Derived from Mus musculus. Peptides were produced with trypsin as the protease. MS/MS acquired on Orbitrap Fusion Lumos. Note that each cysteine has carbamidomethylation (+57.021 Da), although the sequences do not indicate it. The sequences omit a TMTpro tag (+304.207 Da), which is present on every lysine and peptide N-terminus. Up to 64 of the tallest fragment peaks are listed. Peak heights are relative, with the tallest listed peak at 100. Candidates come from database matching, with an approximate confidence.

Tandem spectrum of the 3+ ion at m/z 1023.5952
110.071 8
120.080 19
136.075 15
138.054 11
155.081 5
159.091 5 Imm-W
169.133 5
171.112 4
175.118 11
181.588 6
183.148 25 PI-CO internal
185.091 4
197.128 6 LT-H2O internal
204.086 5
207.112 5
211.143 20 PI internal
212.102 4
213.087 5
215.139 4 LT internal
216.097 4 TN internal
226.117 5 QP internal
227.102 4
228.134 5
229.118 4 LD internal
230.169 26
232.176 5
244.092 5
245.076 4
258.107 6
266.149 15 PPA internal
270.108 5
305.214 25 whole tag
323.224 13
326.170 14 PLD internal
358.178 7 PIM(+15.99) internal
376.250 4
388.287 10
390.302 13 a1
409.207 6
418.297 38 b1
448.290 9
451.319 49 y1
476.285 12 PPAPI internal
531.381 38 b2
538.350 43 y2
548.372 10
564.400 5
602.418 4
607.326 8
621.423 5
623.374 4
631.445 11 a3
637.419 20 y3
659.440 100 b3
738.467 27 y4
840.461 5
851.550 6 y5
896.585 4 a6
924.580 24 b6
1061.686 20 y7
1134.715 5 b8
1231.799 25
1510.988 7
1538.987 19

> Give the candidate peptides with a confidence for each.
LLQPPAPIM(+15.99)PLDTNWPLLTVSK
Estimated probability: 99%